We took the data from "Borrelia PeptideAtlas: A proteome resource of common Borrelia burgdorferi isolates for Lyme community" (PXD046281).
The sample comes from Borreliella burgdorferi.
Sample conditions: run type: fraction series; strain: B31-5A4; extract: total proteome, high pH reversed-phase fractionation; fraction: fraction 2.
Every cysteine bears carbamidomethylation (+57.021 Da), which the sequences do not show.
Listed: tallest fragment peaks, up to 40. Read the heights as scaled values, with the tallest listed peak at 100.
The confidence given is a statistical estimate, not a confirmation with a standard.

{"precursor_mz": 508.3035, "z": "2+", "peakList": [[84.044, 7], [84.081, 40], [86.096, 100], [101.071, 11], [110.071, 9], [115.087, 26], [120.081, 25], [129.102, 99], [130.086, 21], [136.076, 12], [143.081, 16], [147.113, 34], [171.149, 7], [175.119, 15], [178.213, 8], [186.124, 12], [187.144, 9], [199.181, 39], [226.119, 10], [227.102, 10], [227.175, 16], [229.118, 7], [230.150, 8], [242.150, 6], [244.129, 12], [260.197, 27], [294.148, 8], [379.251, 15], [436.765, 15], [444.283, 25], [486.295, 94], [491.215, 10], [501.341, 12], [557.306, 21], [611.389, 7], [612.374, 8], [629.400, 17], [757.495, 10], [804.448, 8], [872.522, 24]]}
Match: none found
Measured neutral mass: 1014.592 Da